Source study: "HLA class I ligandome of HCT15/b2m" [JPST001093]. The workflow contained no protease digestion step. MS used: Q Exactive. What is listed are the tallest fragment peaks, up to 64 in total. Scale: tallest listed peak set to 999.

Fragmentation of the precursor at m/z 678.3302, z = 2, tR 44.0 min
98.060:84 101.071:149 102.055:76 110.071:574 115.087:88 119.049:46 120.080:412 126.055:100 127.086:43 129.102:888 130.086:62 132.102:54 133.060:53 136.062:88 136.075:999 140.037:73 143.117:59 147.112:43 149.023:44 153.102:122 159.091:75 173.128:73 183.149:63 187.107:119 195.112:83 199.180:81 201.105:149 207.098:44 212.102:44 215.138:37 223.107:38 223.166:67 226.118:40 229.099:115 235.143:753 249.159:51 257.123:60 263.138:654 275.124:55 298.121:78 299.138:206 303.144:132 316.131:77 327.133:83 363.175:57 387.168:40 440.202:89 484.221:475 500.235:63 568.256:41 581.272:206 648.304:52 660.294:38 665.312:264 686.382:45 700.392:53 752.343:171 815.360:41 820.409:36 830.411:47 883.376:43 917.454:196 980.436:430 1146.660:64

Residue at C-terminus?
It is phenylalanine (F).

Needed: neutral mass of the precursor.
Taking the proton mass 1.00728 off the m/z and then multiplying by 2 gives 1354.646 Da.

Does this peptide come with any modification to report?
Negative.

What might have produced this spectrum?
1) VYIPMSPGAHHF, probability 0.99

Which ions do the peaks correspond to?
110.071,H immonium
120.080,F immonium
136.075,Y immonium
201.105,int. PM-CO
226.118,int. PGA
229.099,int. PM
235.143,a(2)
263.138,b(2)
275.124,int. HH
298.121,int. PMS-H2O
303.144,y(2)
316.131,int. PMS
363.175,int. PGAH
440.202,y(3)
500.235,int. PGAHH
568.256,y(5)
665.312,y(6)
752.343,y(7)
883.376,y(8)
980.436,y(9)

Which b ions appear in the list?
b2.

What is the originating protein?
GRB2-associated-binding protein 2 (GAB2, Q9UQC2), residues 475 to 486.

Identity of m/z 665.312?
m/z 665.312 is assigned as y(6), that is, the last 6 residues (PGAHHF), charge 1+.

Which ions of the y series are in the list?
y2, y3, y5, y6, y7, y8 and y9.